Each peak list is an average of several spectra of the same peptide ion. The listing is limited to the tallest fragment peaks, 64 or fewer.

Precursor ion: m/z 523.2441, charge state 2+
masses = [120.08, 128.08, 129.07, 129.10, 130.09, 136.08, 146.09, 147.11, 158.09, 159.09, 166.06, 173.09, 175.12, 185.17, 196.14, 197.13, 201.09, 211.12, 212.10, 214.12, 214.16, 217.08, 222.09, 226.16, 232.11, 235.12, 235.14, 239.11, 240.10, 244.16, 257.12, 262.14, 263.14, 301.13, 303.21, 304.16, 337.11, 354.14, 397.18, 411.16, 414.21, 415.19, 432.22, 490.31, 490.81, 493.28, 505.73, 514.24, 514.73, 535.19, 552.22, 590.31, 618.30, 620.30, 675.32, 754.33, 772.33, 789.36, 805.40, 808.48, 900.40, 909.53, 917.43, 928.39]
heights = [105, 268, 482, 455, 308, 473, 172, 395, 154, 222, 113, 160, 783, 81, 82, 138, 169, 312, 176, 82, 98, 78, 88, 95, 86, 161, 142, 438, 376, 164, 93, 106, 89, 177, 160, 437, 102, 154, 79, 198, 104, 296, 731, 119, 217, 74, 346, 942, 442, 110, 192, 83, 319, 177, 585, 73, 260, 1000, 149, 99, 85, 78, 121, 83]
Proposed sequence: QQNGWQER (firm)
Matched intensity: 51%
Order not fixed by the main ion series: none
Peaks accounted for: {"y1": 175.12, "y2": 304.16, "y3": 432.22, "y4": 618.30, "y5": 675.32, "y6": 789.36, "y7": 917.43, "b2": 257.12, "y1-NH3": 158.09, "y3-H2O": 414.21, "y3-NH3": 415.19, "y6-NH3": 772.33, "y7-NH3": 900.40, "b2-H2O": 239.11, "b2-NH3": 240.10, "b3-NH3": 354.14, "b4-NH3": 411.16, "p-H2O 2+": 514.24, "p-NH3 2+": 514.73, "W immonium": 159.09}

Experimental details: Sample origin: Escherichia coli. Frag. method: HCD.